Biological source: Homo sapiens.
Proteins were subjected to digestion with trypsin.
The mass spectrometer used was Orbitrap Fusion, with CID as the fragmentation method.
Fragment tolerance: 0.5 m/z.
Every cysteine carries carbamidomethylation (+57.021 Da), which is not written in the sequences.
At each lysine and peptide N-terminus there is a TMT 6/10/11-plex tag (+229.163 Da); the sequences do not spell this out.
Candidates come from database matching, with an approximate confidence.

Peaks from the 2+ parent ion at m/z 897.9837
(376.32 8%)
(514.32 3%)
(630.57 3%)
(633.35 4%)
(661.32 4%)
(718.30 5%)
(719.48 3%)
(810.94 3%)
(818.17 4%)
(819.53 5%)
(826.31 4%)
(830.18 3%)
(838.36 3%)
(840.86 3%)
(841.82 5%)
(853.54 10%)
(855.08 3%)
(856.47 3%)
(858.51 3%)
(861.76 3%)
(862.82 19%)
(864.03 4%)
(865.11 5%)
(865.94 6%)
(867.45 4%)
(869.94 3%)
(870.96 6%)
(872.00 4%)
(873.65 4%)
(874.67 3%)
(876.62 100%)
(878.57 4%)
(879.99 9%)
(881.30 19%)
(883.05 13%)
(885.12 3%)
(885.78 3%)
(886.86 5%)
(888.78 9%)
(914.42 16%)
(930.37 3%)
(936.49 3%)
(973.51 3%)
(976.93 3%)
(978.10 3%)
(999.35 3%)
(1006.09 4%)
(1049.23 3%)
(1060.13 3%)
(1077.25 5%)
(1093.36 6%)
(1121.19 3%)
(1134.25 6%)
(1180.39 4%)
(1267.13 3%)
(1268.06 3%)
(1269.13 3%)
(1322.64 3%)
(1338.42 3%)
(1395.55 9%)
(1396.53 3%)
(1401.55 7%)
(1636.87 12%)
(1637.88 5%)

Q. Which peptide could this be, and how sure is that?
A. GIGGFGYPAMAAINAR
How sure: 99%

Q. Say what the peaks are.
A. [(914.42, "y9"), (1395.55, "y14"), (514.32, "b4"), (661.32, "b5"), (718.30, "b6"), (881.30, "b7"), (1180.39, "b10"), (1322.64, "b12"), (633.35, "a5"), (888.78, "parent-H2O^2+"), (719.48, "b6 isotope"), (1396.53, "y14 isotope")]

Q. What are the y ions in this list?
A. y9 and y14.